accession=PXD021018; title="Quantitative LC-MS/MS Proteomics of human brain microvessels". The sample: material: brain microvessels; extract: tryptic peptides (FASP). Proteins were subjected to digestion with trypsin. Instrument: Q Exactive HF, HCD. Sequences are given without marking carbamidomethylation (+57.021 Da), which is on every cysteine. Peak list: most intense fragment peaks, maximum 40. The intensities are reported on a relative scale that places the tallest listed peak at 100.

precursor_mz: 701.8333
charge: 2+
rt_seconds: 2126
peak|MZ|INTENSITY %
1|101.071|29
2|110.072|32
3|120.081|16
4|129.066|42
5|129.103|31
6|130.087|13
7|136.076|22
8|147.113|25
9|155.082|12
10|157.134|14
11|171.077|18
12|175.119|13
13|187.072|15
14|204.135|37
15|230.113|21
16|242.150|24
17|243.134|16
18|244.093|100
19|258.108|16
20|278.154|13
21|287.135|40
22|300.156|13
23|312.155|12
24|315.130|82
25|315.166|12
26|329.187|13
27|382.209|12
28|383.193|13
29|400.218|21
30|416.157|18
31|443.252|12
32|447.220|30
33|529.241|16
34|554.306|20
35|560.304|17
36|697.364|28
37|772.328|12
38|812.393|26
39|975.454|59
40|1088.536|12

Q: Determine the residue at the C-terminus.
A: Lysine, K.

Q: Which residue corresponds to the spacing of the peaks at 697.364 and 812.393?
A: The match is aspartate (D): gap 115.029, residue mass 115.027.

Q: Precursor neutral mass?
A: Neutral mass: 1401.652 Da; formula: (m/z − 1.00728) × 2.

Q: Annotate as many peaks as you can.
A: {"147.11": "y1 +K", "204.14": "y2 +G", "447.22": "y4 +NE", "560.30": "y5 +I", "697.36": "y6 +H", "812.39": "y7 +D", "975.45": "y8 +Y", "1088.54": "y9 +I", "129.07": "b2 +GA", "244.09": "b3 +D", "315.13": "b4 +A", "129.10": "y1-H2O", "130.09": "y1-NH3", "315.17": "y3-H2O", "101.07": "a2", "287.14": "a4", "187.07": "int AD", "258.11": "int ADA", "300.16": "int DAI", "416.16": "int YDH", "529.24": "int IYDH", "110.07": "immonium H", "136.08": "immonium Y"}

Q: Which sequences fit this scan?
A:
#1 GADAIYDHINEGK [0.99]

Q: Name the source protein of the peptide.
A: Cytochrome b-c1 complex subunit 9 (UQCR10, Q9UDW1), residues 39 to 51.

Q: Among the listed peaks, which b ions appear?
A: b2, b3 and b4.